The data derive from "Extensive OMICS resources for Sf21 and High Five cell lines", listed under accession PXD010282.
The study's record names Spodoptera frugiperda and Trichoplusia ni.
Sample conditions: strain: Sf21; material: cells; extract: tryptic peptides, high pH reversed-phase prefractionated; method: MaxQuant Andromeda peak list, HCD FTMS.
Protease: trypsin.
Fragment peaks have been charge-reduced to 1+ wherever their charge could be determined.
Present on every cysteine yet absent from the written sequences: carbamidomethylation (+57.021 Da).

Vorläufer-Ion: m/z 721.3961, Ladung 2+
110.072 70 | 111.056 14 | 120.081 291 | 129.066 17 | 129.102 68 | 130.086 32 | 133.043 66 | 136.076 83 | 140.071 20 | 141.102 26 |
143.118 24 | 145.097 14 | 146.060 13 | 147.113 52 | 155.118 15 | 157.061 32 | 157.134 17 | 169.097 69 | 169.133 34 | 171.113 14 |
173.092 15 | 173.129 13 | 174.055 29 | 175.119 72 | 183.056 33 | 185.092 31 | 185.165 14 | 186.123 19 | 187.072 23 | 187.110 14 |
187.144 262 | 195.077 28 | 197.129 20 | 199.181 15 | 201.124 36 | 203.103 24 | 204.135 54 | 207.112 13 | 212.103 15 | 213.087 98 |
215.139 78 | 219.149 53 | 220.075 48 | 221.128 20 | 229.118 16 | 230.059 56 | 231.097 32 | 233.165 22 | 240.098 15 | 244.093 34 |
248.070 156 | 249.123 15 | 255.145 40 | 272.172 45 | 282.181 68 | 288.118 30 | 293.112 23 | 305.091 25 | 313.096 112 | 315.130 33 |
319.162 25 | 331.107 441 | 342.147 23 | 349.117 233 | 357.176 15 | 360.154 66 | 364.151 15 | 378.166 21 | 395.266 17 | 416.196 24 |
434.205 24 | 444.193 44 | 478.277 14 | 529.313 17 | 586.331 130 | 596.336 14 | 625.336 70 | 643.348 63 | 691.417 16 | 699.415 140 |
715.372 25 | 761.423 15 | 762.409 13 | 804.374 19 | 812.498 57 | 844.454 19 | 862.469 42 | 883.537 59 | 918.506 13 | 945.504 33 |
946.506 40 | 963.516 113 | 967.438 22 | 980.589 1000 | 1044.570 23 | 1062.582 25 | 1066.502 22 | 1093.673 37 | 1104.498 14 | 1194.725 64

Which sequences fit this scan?
CSTLPAILGGSLPR, secure

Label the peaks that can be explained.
[(133.04, "a1"), (141.10, "internal PA-CO"), (143.12, "internal LG-CO"), (169.10, "internal PA"), (171.11, "internal LG"), (173.13, "internal SL-CO"), (175.12, "y1"), (187.14, "internal TL-CO"), (197.13, "internal TL-H2O"), (201.12, "internal SL"), (215.14, "internal TL"), (220.08, "a2"), (230.06, "b2-H2O"), (248.07, "b2"), (255.15, "y2-NH3"), (272.17, "y2"), (282.18, "internal LPA"), (331.11, "b3-H2O"), (349.12, "b3"), (395.27, "internal LPAI"), (444.19, "b4-H2O"), (529.31, "y5"), (586.33, "y6"), (699.42, "y7"), (812.50, "y8"), (883.54, "y9"), (980.59, "y10"), (1093.67, "y11"), (1194.73, "y12")]

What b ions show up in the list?
b2 and b3.

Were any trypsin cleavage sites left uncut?
Missed cleavages: none.

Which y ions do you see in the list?
y1, y2, y5, y6, y7, y8, y9, y10, y11 and y12.